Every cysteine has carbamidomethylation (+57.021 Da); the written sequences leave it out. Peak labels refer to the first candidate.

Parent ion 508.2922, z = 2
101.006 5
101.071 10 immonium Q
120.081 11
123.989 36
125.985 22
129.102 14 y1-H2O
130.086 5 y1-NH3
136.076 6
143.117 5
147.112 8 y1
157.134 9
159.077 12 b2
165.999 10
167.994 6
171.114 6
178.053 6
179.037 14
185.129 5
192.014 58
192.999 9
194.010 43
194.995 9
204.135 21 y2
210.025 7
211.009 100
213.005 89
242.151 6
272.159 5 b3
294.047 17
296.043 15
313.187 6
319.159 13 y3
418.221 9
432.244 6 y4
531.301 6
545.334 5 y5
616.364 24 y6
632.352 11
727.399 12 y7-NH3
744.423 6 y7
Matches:
* TGLQALLDGK (99%)
Molecular formula: C44H78N12O15 | Calculated mass: 1014.5710 Da | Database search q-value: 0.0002 | Precursor neutral mass: 1014.570 Da

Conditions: The digesting enzyme was trypsin. The measurements were made on Orbitrap Fusion. Fragment peaks have been charge-reduced to 1+ wherever their charge could be determined.